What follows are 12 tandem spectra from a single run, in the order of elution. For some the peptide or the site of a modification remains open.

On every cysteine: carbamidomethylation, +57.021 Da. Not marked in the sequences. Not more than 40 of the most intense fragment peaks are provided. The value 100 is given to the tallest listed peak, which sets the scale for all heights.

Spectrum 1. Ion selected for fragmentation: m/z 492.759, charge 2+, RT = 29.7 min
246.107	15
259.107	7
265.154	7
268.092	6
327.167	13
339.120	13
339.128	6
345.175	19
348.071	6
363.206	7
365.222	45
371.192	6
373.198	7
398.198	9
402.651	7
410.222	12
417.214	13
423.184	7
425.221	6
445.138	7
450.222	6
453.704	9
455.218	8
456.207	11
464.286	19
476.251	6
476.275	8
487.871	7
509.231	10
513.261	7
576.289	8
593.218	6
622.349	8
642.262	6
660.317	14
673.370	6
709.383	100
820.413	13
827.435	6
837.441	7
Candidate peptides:
- FQSSAVAFK: confident
Mods: none; Chemical formula: C46H69N11O13; Calculated mass: 983.5076 Da; Bond coverage: 5 of 8; Observed mass: 983.503 Da; Order not fixed by the main ion series: S4-A5, A7-K9
Fragment assignments:
m/z 365.222: y(3)
m/z 464.286: y(4)
m/z 622.349: y(6)
m/z 709.383: y(7)
m/z 837.441: y(8)
m/z 410.222: y(8)-H2O^2+
m/z 259.107: b(2)-NH3
m/z 820.413: b(8)-H2O
m/z 246.107: int. SSA
m/z 345.175: int. SSAV

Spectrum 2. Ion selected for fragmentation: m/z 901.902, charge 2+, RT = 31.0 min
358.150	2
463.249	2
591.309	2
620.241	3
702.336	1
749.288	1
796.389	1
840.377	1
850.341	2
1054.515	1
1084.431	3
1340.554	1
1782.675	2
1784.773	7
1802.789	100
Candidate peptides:
- HGYFDETAYQQTQSK: probable
Mods: none; Chemical formula: C79H111N21O28; Calculated mass: 1801.7907 Da; Bond coverage: 7 of 14; Observed mass: 1801.789 Da; Order not fixed by the main ion series: H1-Y3, F4-D5, A8-Y9, T12-K15
Fragment assignments:
m/z 463.249: y(4)
m/z 591.309: y(5)
m/z 1054.515: y(9)
m/z 358.150: b(3)
m/z 620.241: b(5)
m/z 749.288: b(6)
m/z 850.341: b(7)
m/z 1084.431: b(9)
m/z 1340.554: b(11)
m/z 702.336: y(6)-NH3
m/z 1802.789: precursor

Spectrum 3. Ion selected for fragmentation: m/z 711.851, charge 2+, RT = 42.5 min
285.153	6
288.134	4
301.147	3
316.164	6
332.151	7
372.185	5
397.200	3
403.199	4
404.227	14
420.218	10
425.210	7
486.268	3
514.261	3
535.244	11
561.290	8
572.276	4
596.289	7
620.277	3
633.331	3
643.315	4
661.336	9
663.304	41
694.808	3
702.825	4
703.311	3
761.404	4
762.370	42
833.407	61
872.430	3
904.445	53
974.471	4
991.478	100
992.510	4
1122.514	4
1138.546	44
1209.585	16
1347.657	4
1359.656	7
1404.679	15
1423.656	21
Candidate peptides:
- GGVAFSAAVQDASSR: confident
Mods: none; Chemical formula: C59H95N19O22; Calculated mass: 1421.6899 Da; Bond coverage: 9 of 14; Observed mass: 1421.687 Da; Order not fixed by the main ion series: G1-V3, A12-R15
Fragment assignments:
m/z 420.218: y(4)
m/z 535.244: y(5)
m/z 663.304: y(6)
m/z 762.370: y(7)
m/z 833.407: y(8)
m/z 904.445: y(9)
m/z 991.478: y(10)
m/z 1138.546: y(11)
m/z 1209.585: y(12)
m/z 285.153: b(4)
m/z 661.336: b(8)
m/z 332.151: y(3)-NH3
m/z 596.289: y(12)-H2O^2+
m/z 1347.657: y(14)-H2O
m/z 572.276: b(7)-H2O
m/z 643.315: b(8)-H2O
m/z 633.331: a(8)

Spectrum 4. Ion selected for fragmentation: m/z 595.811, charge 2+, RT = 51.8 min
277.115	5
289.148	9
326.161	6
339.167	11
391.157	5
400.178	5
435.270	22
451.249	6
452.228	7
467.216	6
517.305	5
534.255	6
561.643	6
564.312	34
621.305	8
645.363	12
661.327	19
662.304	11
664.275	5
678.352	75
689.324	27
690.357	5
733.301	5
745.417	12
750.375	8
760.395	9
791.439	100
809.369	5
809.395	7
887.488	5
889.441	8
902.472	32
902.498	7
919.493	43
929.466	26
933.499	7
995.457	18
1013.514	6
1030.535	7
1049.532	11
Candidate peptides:
- AAEQLNEFLR: confident
Mods: none; Chemical formula: C52H83N15O17; Calculated mass: 1189.6091 Da; Bond coverage: 5 of 9; Observed mass: 1189.607 Da; Order not fixed by the main ion series: A1-E3, F8-R10
Fragment assignments:
m/z 435.270: y(3)
m/z 564.312: y(4)
m/z 678.352: y(5)
m/z 791.439: y(6)
m/z 919.493: y(7)
m/z 400.178: b(4)
m/z 661.327: y(5)-NH3
m/z 902.472: y(7)-NH3
m/z 451.249: y(7)-H2O^2+
m/z 1030.535: y(8)-H2O
m/z 277.115: int. EF
m/z 391.157: int. NEF

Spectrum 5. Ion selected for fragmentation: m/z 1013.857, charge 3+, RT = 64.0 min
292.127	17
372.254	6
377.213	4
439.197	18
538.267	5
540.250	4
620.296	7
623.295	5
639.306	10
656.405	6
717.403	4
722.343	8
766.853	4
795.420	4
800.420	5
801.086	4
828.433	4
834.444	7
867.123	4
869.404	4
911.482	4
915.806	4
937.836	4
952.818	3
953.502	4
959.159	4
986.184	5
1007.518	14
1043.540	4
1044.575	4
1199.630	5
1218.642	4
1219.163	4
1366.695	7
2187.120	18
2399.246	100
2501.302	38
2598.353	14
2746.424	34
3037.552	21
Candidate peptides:
- YQFVTTLTSM(ox)VVTKPQEGEVEVANKPK: probable
Mods: oxidation on M10; Chemical formula: C135H219N33O44S; Calculated mass: 3038.5634 Da; Bond coverage: 9 of 26; Observed mass: 3038.549 Da; Order not fixed by the main ion series: Y1-Q2, T6-L7, S9-Q16, E17-E21, V22-N24, K25-K27
Fragment assignments:
m/z 372.254: y(3)
m/z 656.405: y(6)
m/z 1199.630: y(11)
m/z 1043.540: y(19)^2+
m/z 2187.120: y(20)
m/z 292.127: b(2)
m/z 439.197: b(3)
m/z 538.267: b(4)
m/z 639.306: b(5)
m/z 722.343: b(6)-H2O

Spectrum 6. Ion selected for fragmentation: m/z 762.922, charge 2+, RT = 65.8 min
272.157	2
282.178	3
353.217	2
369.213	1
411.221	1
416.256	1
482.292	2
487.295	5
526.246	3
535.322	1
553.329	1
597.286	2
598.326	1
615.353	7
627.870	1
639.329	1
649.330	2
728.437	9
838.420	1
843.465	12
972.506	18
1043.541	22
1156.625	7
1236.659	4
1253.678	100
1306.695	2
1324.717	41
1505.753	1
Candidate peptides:
- TVAPLAEDLQAQIR: confident
Mods: none; Chemical formula: C66H113N19O22; Calculated mass: 1523.8308 Da; Bond coverage: 10 of 13; Observed mass: 1523.829 Da; Order not fixed by the main ion series: T1-V2, Q12-R14
Fragment assignments:
m/z 416.256: y(3)
m/z 487.295: y(4)
m/z 615.353: y(5)
m/z 728.437: y(6)
m/z 843.465: y(7)
m/z 972.506: y(8)
m/z 1043.541: y(9)
m/z 1156.625: y(10)
m/z 1253.678: y(11)
m/z 1324.717: y(12)
m/z 272.157: b(3)
m/z 369.213: b(4)
m/z 482.292: b(5)
m/z 553.329: b(6)
m/z 598.326: y(5)-NH3
m/z 1236.659: y(11)-NH3
m/z 1306.695: y(12)-H2O
m/z 535.322: b(6)-H2O
m/z 282.178: int. APL
m/z 353.217: int. APLA
m/z 411.221: int. PLAE
m/z 526.246: int. PLAED
m/z 639.329: int. PLAEDL

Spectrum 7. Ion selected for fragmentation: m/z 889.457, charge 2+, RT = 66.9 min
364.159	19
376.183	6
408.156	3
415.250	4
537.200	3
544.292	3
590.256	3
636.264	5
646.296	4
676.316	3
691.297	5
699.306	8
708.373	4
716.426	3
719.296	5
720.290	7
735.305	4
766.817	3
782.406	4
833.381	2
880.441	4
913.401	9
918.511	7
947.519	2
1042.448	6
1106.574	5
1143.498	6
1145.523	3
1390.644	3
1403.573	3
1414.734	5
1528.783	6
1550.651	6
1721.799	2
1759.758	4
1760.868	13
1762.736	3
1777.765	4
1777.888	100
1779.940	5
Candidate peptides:
- TLVTEQGMSEDTIIIK: probable
Mods: none; Chemical formula: C76H132N18O28S; Calculated mass: 1776.9179 Da; Bond coverage: 5 of 15; Observed mass: 1776.899 Da; Order not fixed by the main ion series: T1-L2, V3-T4, G7-M8, S9-K16
Fragment assignments:
m/z 918.511: y(8)
m/z 1106.574: y(10)
m/z 782.406: y(14)^2+
m/z 415.250: b(4)
m/z 544.292: b(5)
Another precursor seems to contribute: VEFMETEDVCSFASK, 2+, precursor 889.88. Ions: b(3) 376.183, b(5) 636.264, y(6) 699.306, y(8) 913.401, y(9) 1042.448, y(10) 1143.498, y(12) 1403.573, y(13) 1550.651

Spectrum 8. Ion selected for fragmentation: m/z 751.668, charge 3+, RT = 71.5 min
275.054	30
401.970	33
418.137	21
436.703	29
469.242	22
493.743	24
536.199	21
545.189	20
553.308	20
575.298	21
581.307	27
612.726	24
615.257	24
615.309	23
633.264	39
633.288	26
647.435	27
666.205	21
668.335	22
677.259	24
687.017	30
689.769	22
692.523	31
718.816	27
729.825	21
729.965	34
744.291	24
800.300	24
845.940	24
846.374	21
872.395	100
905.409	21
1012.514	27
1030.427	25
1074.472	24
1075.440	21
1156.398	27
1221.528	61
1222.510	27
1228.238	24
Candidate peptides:
- SCSVQAVNSVFSDPCFGTYK: probable
Mods: only the fixed ones; Chemical formula: C97H145N25O33S2; Calculated mass: 2251.9878 Da; Bond coverage: 6 of 19; Observed mass: 2251.982 Da; Order not fixed by the main ion series: S1-A6, V7-N8, S9-V10, S12-D13, P14-C15, F16-K20
Fragment assignments:
m/z 615.309: y(5)
m/z 872.395: y(7)
m/z 436.703: y(7)^2+
m/z 1074.472: y(9)
m/z 1221.528: y(10)
m/z 633.264: b(6)
m/z 846.374: b(8)
m/z 615.257: b(6)-H2O

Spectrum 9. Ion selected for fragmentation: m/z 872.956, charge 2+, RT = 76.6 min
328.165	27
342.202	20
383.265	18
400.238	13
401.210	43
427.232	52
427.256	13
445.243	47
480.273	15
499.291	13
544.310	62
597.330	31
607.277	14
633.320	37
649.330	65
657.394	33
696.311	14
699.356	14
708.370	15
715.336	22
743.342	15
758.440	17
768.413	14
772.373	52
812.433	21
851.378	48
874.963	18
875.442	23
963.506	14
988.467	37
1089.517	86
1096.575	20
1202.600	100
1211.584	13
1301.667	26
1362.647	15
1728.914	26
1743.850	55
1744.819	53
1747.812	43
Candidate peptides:
- GVLIDIEDLQPNQYK: possible
Observed mass: 1743.897 Da
Fragment assignments:
m/z 649.330: y(5)
m/z 1362.647: y(11)
m/z 383.265: b(4)
m/z 1096.575: b(10)
m/z 988.467: y(8)-NH3
m/z 480.273: b(5)-H2O

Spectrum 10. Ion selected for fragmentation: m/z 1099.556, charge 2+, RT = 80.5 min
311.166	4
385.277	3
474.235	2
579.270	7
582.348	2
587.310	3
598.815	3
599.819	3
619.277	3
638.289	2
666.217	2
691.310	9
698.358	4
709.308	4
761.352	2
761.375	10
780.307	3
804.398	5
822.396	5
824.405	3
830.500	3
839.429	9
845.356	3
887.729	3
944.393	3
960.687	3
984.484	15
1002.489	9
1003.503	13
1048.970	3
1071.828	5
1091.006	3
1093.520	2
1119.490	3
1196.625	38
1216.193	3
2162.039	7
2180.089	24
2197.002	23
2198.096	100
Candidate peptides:
- QISYSFLYPPQLSSSPEVR: probable
Mods: none; Chemical formula: C101H152N24O31; Calculated mass: 2197.1055 Da; Bond coverage: 5 of 18; Observed mass: 2197.097 Da; Order not fixed by the main ion series: Q1-S5, F6-L7, P9-L12, S15-R19
Fragment assignments:
m/z 587.310: y(5)
m/z 761.375: y(7)
m/z 1196.625: y(11)
m/z 598.815: y(11)^2+
m/z 579.270: b(5)
m/z 839.429: b(7)
m/z 1002.489: b(8)
m/z 311.166: b(3)-H2O
m/z 474.235: b(4)-H2O
m/z 709.308: b(6)-NH3
m/z 822.396: b(7)-NH3
m/z 984.484: b(8)-H2O
m/z 2198.096: precursor

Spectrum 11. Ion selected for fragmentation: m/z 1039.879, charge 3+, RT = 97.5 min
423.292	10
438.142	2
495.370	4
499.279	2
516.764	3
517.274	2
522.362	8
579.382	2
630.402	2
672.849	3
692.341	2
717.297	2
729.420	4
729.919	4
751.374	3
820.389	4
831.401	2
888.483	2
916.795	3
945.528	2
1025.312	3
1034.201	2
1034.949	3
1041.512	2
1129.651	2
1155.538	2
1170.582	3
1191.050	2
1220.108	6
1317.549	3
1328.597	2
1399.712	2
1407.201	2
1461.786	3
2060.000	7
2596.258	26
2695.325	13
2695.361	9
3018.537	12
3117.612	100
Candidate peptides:
- VPILVGTTNDEFGWMLSQALVSEDVLKR: probable
Mods: none; Chemical formula: C140H225N35O43S; Calculated mass: 3116.6216 Da; Bond coverage: 8 of 27; Observed mass: 3116.615 Da; Order not fixed by the main ion series: P2-L4, T7-M15, L16-Q18, V21-R28
Fragment assignments:
m/z 945.528: y(8)
m/z 1129.651: y(10)
m/z 729.420: y(13)^2+
m/z 2596.258: y(23)
m/z 2695.325: y(24)
m/z 3018.537: y(27)
m/z 423.292: b(4)
m/z 522.362: b(5)
m/z 579.382: b(6)
m/z 2060.000: b(19)
m/z 1034.201: precursor-NH3^3+
m/z 3117.612: precursor
m/z 729.919: y(13)^2+ isotope

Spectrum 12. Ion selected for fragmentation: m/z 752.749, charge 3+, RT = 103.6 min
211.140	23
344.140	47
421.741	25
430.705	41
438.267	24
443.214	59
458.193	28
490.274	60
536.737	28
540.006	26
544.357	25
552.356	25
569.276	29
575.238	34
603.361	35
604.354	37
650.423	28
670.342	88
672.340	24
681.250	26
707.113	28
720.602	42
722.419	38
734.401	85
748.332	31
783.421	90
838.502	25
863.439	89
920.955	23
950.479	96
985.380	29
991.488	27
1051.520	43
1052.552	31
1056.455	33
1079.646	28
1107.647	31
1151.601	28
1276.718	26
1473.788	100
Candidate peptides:
- DLDVINIPLLVTSEMLPAFR: confident
Mods: none; Chemical formula: C103H170N24O30S; Calculated mass: 2255.2235 Da; Bond coverage: 10 of 19; Observed mass: 2255.225 Da; Order not fixed by the main ion series: D1-D3, I5-N6, P8-V11, P17-R20
Fragment assignments:
m/z 490.274: y(4)
m/z 603.361: y(5)
m/z 734.401: y(6)
m/z 863.439: y(7)
m/z 950.479: y(8)
m/z 1051.520: y(9)
m/z 1473.788: y(13)
m/z 344.140: b(3)
m/z 443.214: b(4)
m/z 670.342: b(6)
m/z 783.421: b(7)
m/z 438.267: int. INIP

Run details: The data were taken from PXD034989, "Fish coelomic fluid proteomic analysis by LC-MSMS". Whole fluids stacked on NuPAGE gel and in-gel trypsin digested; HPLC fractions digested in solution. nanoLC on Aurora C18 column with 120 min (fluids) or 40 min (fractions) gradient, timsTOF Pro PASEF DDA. The peptides come from proteins digested with trypsin. The measurements were made on timsTOF Pro.